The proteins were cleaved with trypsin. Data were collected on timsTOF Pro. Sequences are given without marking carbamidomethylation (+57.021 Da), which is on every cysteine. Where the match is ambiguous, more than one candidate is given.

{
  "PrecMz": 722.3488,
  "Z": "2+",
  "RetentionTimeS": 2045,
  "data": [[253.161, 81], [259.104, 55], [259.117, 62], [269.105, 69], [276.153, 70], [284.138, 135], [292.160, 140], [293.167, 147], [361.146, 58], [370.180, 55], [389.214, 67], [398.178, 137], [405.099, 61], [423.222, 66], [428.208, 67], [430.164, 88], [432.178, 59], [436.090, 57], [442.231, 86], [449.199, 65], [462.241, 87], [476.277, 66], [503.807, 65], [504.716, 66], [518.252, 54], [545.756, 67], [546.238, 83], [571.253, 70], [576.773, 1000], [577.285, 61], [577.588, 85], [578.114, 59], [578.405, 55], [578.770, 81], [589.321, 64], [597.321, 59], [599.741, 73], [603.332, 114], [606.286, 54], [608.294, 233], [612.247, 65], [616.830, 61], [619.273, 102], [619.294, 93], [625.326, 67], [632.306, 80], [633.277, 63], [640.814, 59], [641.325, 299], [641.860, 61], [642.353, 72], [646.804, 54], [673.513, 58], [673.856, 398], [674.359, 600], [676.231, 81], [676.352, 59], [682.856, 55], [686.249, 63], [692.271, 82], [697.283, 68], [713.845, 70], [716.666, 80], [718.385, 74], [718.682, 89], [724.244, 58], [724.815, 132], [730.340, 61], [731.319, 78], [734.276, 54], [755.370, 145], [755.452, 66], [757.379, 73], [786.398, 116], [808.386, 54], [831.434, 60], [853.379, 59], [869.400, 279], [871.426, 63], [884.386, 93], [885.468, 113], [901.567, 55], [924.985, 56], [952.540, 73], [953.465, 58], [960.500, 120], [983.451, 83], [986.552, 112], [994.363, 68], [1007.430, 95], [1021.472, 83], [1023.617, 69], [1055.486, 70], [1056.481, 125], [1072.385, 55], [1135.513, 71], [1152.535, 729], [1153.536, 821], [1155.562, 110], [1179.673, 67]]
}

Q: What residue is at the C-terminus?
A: K, lysine.

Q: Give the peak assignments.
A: 276.153 y2+; 423.222 y3+; 608.294 y5+; 755.370 y6+; 869.400 y7+; 1055.486 y8+; 1152.535 y9+; 576.773 y9++; 640.814 y10++; 292.160 b2+; 389.214 b3+; 1021.472 b8+; 1135.513 y9-NH3+; 632.306 y10-NH3++; 713.845 precursor-NH3++; 398.178 internal PWN; 1153.536 y9+ M+1

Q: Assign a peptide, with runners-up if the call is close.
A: YKPWNFGQFEK [99%]

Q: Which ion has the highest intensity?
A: m/z 576.773 corresponds to y9++, i.e. the last 9 residues (PWNFGQFEK), charge 2+.

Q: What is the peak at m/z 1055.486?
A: The peak at m/z 1055.486 is assigned to y8+, which represents the last 8 residues (WNFGQFEK), charge 1+.

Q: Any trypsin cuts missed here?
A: Count: 0.

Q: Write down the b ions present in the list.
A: b2, b3 and b8.